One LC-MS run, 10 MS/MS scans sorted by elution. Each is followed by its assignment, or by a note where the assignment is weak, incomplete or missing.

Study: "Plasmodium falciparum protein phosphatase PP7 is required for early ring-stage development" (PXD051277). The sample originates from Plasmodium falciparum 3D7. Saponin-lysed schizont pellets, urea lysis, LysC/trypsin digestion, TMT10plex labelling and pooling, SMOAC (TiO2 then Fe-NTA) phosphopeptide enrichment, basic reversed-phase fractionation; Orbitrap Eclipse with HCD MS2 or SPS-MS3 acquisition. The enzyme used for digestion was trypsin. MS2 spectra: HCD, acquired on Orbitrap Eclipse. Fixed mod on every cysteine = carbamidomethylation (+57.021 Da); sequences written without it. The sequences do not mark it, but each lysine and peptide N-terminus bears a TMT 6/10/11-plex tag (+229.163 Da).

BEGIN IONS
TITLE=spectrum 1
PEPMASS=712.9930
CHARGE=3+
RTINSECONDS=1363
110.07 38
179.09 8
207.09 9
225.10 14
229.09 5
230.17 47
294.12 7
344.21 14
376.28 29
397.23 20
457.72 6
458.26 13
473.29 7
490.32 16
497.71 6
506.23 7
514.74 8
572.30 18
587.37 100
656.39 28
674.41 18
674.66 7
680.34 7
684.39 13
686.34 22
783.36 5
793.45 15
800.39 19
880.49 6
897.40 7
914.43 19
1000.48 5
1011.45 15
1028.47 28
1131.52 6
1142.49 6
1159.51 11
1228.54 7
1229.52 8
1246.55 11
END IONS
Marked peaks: y1 (376.28); y2 (490.32); y3 (587.37); b1 (344.21); b2 (458.26); b3 (572.30); b4 (686.34); b5 (800.39); b6 (914.43); b7 (1028.47); b8 (1159.51); b9 (1246.55); y2-17 (473.29); y4-98 (656.39); y5-98 (793.45); y5-98^2 (397.23); y6-98 (880.49); b5-17 (783.36); b6-17 (897.40); b7-17 (1011.45); b8-17 (1142.49); b9-18 (1228.54); b9-17 (1229.52); a7 (1000.48); a8 (1131.52); p-98^3 (680.34); int. SH-18 (207.09); int. SH (225.10); int. NN (229.09); immonium H (110.07); intact tag (230.17)
Call: NNNNNNNMSHS(ph)PNK
Certainty: 98%
Explained intensity: 87%

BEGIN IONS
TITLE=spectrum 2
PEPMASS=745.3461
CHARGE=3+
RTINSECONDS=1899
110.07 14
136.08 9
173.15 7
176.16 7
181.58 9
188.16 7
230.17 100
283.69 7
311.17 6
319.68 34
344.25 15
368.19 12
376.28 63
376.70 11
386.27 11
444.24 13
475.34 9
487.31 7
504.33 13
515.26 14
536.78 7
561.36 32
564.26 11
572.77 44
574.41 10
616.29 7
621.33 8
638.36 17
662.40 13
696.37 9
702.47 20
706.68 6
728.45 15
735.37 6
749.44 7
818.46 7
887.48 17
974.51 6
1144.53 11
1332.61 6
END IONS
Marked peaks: y1 (376.28); y2 (504.33); y3 (561.36); y4 (662.40); y5 (749.44); b1 (386.27); b3 (638.36); b3^2 (319.68); b4^2 (376.70); b6^2 (515.26); b7 (1144.53); b7^2 (572.77); b8^2 (616.29); y2-17 (487.31); y6-98 (818.46); b3-17 (621.33); b3-17^2 (311.17); b4-17 (735.37); b4-17^2 (368.19); b7-17^2 (564.26); immonium H (110.07); immonium Y (136.08); intact tag (230.17)
Call: RHDNYNDSSS(ph)STGQK
Certainty: 70%
Runners-up: RHDNYNDSS(ph)SSTGQK (prob. 20%); RHDNYNDSSSS(ph)TGQK (prob. 5%)
The doubt is over which residue is modified.
Protein's organism: Plasmodium falciparum

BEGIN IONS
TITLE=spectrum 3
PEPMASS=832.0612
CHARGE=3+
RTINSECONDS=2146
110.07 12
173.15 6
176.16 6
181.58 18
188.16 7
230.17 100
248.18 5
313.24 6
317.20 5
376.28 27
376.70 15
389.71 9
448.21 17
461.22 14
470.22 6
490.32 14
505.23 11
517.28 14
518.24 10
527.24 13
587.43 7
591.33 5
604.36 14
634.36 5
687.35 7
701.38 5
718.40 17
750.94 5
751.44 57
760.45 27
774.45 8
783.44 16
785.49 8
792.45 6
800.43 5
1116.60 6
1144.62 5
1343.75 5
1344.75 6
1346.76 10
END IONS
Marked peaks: y1 (376.28); y2 (490.32); y3 (604.36); y4 (718.40); y8 (1116.60); b3 (517.28); y4-17 (701.38); b5-98 (687.35); b7-98^2 (470.22); b8-98^2 (527.24); immonium H (110.07); intact tag (230.17)
Call: TGETS(ph)HDNINGNNINNNK
Certainty: 70%
Runners-up: TGET(ph)SHDNINGNNINNNK (prob. 30%)
The doubt is over which residue is modified.
Protein's organism: Plasmodium falciparum

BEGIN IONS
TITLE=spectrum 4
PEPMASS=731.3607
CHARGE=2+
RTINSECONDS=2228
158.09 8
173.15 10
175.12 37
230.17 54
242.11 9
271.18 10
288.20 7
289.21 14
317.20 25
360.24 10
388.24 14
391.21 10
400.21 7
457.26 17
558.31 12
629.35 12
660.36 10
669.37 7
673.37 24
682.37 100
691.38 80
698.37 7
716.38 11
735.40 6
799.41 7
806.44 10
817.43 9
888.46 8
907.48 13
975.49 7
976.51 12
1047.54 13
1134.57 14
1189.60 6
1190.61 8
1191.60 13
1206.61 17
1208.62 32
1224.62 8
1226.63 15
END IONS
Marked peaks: y1 (175.12); y2 (288.20); y7 (735.40); y8 (806.44); y9 (907.48); b1 (317.20); b2 (388.24); y1-17 (158.09); y2-17 (271.18); y10-98 (976.51); y11-98 (1047.54); b3-98 (457.26); b4-98 (558.31); b5-98 (629.35); b6-98 (716.38); b7-98 (817.43); b8-98 (888.46); b9-98 (975.49); a1 (289.21); a2 (360.24); p-98^2 (682.37); intact tag (230.17)
Call: SAS(ph)TASTASTLR
Certainty: 98%
Explained intensity: 59% | Protein's organism: Plasmodium falciparum

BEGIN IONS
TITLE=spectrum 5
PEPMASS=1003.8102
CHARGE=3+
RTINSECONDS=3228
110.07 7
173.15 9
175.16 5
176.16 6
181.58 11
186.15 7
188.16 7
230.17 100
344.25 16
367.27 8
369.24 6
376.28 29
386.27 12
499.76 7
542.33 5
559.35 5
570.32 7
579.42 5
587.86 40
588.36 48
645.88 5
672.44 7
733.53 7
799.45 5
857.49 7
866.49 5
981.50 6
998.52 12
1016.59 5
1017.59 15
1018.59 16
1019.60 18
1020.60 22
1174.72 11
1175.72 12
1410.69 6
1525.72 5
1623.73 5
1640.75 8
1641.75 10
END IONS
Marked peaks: y1 (376.28); y2 (733.53); y2^2 (367.27); y6 (1174.72); y6^2 (587.86); b1 (386.27); b3-17 (570.32); b7-98 (998.52); b7-98^2 (499.76); a3 (559.35); int. PNTEK (799.45); intact tag (230.17); y6^2+i (588.36); y6+i (1175.72)
Call: RNSLS(ph)NDNS(ph)LDDDPNTEKK
Certainty: 80%
Runners-up: RNS(ph)LSNDNS(ph)LDDDPNTEKK (prob. 10%)
The doubt is over which residue is modified.
Protein's organism: Plasmodium falciparum

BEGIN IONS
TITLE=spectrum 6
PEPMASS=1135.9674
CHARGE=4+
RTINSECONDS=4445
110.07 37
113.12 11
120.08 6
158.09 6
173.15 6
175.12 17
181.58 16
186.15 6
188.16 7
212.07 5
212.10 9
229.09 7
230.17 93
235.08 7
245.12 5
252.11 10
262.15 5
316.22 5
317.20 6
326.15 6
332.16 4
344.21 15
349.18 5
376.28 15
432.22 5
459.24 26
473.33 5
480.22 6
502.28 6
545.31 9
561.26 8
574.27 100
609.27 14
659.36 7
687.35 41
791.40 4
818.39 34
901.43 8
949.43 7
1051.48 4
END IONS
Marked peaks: y1 (175.12); y2 (262.15); y3 (349.18); y4 (480.22); y5 (609.27); b1 (344.21); b2 (459.24); b3 (574.27); b4 (687.35); b5 (818.39); y1-17 (158.09); y2-17 (245.12); y3-17 (332.16); b6-64 (901.43); a1 (316.22); a4 (659.36); int. PN (212.10); int. NN (229.09); int. NH (252.11); int. PNN (326.15); immonium H (110.07); immonium F (120.08); intact tag (230.17)
Call: NDDIMM(ox)T(ph)PNNNHNNNTEDFSDDDLDEKNDEMSSR
Certainty: 60%
Runners-up: NDDIMM(ox)TPNNNHNNNTEDFS(ph)DDDLDEKNDEMSSR (prob. 15%); NDDIMM(ox)TPNNNHNNNT(ph)EDFSDDDLDEKNDEMSSR (prob. 10%)
The doubt is over which residue is modified.
Protein's organism: Plasmodium falciparum

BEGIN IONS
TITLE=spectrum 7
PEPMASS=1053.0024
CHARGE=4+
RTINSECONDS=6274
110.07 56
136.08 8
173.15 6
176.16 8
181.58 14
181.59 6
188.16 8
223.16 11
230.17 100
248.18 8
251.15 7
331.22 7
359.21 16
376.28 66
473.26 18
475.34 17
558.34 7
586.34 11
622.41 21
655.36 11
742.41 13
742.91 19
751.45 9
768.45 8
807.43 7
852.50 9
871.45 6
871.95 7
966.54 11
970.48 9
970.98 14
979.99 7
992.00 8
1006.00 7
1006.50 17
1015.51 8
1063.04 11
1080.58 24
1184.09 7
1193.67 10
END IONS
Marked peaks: y1 (376.28); y2 (475.34); y3 (622.41); y4 (751.45); y5 (852.50); y6 (966.54); y7 (1080.58); y8 (1193.67); b1 (359.21); b2 (473.26); b3 (586.34); b4-98 (655.36); b5-98 (768.45); b9-98^2 (742.41); b11-98^2 (871.45); a1 (331.22); a3 (558.34); int. HI-28 (223.16); int. HI (251.15); immonium H (110.07); intact tag (230.17); b9-98^2+i (742.91); b11-98^2+i (871.95)
Call: ENIS(ph)IEKNDEEESAIQNTS(ph)EHINNTEFVK
Certainty: 40%
Runners-up: ENIS(ph)IEKNDEEES(ph)AIQNTSEHINNTEFVK (prob. 35%); ENIS(ph)IEKNDEEESAIQNT(ph)SEHINNTEFVK (prob. 25%)
The doubt is over which residue is modified.
Protein's organism: Plasmodium falciparum

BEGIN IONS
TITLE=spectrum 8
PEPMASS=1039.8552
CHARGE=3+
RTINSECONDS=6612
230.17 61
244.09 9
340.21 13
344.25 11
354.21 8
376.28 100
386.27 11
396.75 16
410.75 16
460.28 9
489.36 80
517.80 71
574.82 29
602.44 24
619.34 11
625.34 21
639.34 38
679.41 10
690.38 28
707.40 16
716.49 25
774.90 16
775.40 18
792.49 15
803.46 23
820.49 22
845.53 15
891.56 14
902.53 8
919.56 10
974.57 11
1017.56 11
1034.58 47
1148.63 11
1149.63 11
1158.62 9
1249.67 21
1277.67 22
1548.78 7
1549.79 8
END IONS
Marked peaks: y1 (376.28); y2 (489.36); y3 (602.44); y4 (716.49); y5 (845.53); y6 (974.57); b1 (386.27); b4 (707.40); b4^2 (354.21); b5 (820.49); b5^2 (410.75); b6 (919.56); b6^2 (460.28); b7 (1034.58); b7^2 (517.80); b8 (1148.63); b8^2 (574.82); b9 (1277.67); b9^2 (639.34); y8-98 (1158.62); b3-17 (619.34); b4-17 (690.38); b5-17 (803.46); b6-17 (902.53); b7-17 (1017.56); a4 (679.41); a5 (792.49); a6 (891.56); a9 (1249.67); int. NE (244.09); intact tag (230.17); b8+i (1149.63)
Call: RSYALVDNEVGNSNIS(ph)DEENIIK
Certainty: 85%
Runners-up: RSYALVDNEVGNS(ph)NISDEENIIK (prob. 15%)
The doubt is over which residue is modified.
Explained intensity: 88% | Protein's organism: Plasmodium falciparum

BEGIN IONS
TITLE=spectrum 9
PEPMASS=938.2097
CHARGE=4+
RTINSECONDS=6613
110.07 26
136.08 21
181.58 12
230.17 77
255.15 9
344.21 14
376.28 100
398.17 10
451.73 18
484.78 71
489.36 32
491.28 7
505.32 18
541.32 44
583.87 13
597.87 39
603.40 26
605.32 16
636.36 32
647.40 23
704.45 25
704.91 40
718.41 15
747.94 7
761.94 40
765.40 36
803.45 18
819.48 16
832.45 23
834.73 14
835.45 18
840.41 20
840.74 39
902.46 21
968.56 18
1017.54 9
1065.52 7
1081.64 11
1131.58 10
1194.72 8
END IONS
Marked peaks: y1 (376.28); y2 (489.36); y3 (603.40); y4 (704.45); y5 (819.48); b4 (968.56); b4^2 (484.78); b5 (1081.64); b5^2 (541.32); b6 (1194.72); b6^2 (597.87); b7^2 (647.40); b8^2 (704.91); b9^2 (761.94); b10^2 (835.45); y4-17^2 (344.21); y7-64 (1017.54); y8-64 (1131.58); immonium H (110.07); immonium Y (136.08); intact tag (230.17)
Call: EKHDIIVDNM(ox)VNSVDY(ph)QNDM(ox)DTNIK
Certainty: 65%
Runners-up: EKHDIIVDNM(ox)VNS(ph)VDYQNDM(ox)DTNIK (prob. 35%)
The doubt is over which residue is modified.
Protein's organism: Plasmodium falciparum

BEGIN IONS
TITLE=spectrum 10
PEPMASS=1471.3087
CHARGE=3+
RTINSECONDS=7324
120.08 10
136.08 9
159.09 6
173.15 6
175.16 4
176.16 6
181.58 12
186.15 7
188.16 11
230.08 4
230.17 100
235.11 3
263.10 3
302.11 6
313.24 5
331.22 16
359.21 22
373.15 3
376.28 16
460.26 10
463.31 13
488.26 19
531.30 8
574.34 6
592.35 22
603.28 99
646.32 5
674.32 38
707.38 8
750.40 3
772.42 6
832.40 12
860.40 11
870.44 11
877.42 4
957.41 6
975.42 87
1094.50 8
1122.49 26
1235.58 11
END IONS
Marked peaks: y1 (376.28); y2 (463.31); y3 (592.35); y4 (707.38); y5 (870.44); y9^2 (772.42); b1 (359.21); b2 (488.26); b3 (603.28); b4 (674.32); b5 (860.40); b6 (975.42); b7 (1122.49); b8 (1235.58); y3-18 (574.34); b6-18 (957.41); a1 (331.22); a2 (460.26); a4 (646.32); a5 (832.40); a7 (1094.50); int. ND (230.08); int. DF-28 (235.11); int. DF (263.10); int. WD (302.11); int. DAW (373.15); int. NKYD (750.40); immonium F (120.08); immonium Y (136.08); immonium W (159.09); intact tag (230.17)
Call: EEDAWDFLYNDNTEEDNQES(ph)DTTNKYDESK
Certainty: 40%
Runners-up: EEDAWDFLY(ph)NDNTEEDNQESDTTNKYDESK (prob. 20%); EEDAWDFLYNDNT(ph)EEDNQESDTTNKYDESK (prob. 20%); other (prob. 20%)
The doubt is over which residue is modified.
Protein's organism: Plasmodium falciparum